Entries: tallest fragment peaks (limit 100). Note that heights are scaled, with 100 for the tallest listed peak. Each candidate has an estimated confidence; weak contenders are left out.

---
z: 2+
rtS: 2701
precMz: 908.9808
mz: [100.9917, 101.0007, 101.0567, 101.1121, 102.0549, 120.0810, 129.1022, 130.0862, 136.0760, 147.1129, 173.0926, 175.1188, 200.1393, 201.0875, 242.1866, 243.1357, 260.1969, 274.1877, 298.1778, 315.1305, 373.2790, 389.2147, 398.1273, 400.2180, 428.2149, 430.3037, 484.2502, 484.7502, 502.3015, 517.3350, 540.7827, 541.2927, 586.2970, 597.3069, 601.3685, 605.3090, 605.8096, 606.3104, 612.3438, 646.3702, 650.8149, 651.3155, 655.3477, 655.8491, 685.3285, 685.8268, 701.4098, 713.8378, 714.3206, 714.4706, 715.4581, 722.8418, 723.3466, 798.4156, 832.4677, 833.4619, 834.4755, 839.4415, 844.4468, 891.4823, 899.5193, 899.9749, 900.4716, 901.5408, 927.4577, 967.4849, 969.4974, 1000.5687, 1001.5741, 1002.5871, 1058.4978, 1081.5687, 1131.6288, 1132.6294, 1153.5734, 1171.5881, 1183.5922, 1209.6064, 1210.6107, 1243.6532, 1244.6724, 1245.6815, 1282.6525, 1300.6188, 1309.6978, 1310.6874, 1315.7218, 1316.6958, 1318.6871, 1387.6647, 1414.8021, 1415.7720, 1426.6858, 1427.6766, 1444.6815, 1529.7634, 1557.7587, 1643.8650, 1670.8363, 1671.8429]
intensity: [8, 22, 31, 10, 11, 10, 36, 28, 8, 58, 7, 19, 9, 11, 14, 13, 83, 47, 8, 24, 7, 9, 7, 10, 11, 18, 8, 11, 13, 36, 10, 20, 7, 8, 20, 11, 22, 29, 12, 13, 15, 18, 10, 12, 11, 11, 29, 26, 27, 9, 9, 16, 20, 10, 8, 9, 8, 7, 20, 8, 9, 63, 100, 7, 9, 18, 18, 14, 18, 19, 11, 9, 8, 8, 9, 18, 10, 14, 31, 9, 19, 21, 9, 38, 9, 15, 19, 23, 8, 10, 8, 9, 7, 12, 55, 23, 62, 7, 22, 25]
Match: EGNDLLREMLESGIIK
Match probability: 90%
Other candidates: EGNDLRLEMLESGIIK, 10%
PTMs: none; Mass error: +3.8 ppm; Bonds covered: 11 of 15; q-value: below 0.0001; Measured neutral mass: 1815.947 Da; Stretches of unproven order: G2-D4, L5-R7
Explained peaks (best match): precursor-NH3++ 900.4716, y2+ 260.1969, precursor-H2O++ 899.9749, b14+ 1557.7587, y1+ 147.1129, b13+ 1444.6815, b11+ 1300.6188, y5+ 517.3350, y1-H2O+ 129.1022, y12++ 701.4098, y1-NH3+ 130.0862, b13-NH3++ 714.3206, b13-H2O++ 713.8378, b15+ 13C 1671.8429, a14+ 1529.7634, b15+ 1670.8363, y15++ 844.4468, b13++ 13C 723.3466, y4+ 430.3037, b10+ 1171.5881, b11++ 13C 651.3155, b13++ 722.8418, b11++ 650.8149, y2-H2O+ 242.1866, y6+ 646.3702, int. LE 243.1357, b12-NH3++ 685.8268, b12-H2O++ 685.3285, b9+ 1058.4978, a1+ 102.0549, b12+ 1387.6647, b7+ 798.4156, b8+ 927.4577, b10-H2O+ 1153.5734, y3+ 373.2790, b13-H2O+ 1426.6858, b4-H2O+ 398.1273, b10++ 586.2970

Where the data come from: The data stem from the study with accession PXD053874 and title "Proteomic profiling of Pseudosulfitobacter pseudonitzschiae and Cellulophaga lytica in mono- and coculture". Species in the dataset: Cellulophaga lytica and Pseudosulfitobacter pseudonitzschiae. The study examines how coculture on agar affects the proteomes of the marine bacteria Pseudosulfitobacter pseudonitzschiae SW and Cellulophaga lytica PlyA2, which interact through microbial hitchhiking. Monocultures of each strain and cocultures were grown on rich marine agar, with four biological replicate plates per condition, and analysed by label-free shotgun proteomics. The digest was prepared with trypsin. Instrument: Orbitrap Exploris 480 (fragmentation by HCD).